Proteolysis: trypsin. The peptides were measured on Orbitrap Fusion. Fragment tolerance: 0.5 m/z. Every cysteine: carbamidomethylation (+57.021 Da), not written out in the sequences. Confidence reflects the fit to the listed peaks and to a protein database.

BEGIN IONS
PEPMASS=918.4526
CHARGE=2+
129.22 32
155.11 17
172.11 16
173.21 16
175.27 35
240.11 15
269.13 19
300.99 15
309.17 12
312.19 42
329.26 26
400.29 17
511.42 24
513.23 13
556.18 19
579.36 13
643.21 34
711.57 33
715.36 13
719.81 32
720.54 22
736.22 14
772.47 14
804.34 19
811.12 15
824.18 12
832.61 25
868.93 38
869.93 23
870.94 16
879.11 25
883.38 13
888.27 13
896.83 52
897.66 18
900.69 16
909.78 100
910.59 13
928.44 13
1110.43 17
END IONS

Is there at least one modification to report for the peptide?
No, none to report.

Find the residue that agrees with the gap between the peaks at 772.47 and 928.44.
Observed difference: 155.97. Matching residue: arginine (R). Residue mass: 156.10.

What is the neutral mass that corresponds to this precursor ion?
1834.891 Da, obtained as 2 × (m/z − 1.00728).

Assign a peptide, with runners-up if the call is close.
ATGPAPGPSGDRETAAAPGR [near certain, 99%]

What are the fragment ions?
b2-H2O at 155.11 | y1 at 175.27 | b4-H2O at 309.17 | y3-NH3 at 312.19 | y3 at 329.26 | y4 at 400.29 | y7 or y13^2+ at 643.21 | y15^2+ at 719.81 | b9 at 736.22 | y8 at 772.47 | y17^2+ at 804.34 | y18^2+ at 832.61 | y19^2+ at 883.38 | prec-H2O^2+ at 909.78 | y9 at 928.44

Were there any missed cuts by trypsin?
1 in total, after R12.